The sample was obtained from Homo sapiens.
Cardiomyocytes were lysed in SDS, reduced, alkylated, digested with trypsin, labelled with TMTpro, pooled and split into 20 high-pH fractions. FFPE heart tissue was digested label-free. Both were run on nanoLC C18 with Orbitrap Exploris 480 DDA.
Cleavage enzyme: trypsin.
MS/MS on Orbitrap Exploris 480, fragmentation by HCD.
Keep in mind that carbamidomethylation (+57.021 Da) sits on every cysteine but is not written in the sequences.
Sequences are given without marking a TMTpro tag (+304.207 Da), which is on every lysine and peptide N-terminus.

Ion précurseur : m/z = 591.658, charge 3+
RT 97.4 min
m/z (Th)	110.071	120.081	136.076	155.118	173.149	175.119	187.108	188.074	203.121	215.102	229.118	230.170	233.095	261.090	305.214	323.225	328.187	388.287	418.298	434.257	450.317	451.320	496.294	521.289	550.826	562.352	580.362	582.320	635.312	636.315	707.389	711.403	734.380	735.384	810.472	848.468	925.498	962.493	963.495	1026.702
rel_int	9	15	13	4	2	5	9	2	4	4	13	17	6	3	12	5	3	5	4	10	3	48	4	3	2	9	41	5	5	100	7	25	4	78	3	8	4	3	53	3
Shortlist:
* ESDVIDVMEK [99%]
Molecular formula: C64[13C]14H131N13[15N]4O26S; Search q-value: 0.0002; Protein's organism: Homo sapiens; Neutral mass: 1771.952 Da; Residues the ladder does not order: none
Marked peaks: {"int. DV-28": 187.11, "int. DV": 215.10, "int. ID": 229.12, "int. ME-28": 233.10, "int. ME": 261.09, "cleaved tag": 305.21, "int. DVI": 328.19, "b1": 434.26, "y1": 451.32, "b2": 521.29, "y2-18": 562.35, "y2": 580.36, "b3": 636.32, "a4": 707.39, "y3": 711.40, "b4": 735.38, "y4": 810.47, "b5": 848.47, "y5": 925.50, "b6": 963.50}